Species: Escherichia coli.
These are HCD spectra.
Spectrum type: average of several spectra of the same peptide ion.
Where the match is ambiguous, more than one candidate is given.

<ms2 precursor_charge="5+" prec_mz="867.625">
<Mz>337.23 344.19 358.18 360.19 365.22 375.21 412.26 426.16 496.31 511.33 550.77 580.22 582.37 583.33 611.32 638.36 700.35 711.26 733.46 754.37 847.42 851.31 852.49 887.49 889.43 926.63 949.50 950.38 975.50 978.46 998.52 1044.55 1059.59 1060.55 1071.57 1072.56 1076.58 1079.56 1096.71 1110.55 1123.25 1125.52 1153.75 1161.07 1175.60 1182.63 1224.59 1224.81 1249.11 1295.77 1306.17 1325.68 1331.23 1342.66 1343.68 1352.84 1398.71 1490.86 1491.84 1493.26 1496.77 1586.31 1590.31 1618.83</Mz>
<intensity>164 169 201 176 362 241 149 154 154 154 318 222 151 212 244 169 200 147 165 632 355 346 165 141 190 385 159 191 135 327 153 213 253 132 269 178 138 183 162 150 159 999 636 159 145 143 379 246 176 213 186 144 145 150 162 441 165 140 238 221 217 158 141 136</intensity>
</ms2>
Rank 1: MMTTDMASVPVSVIGEEVADLSHRENDIKNAINLMFWGI (toss-up, 60%)
Assignments: 375.21 -> y3+, 1079.56 -> y18++, 580.22 -> b5+, 711.26 -> b6+, 1398.71 -> y24-H2O++, 851.31 -> b8-H2O+, 950.38 -> b9-H2O+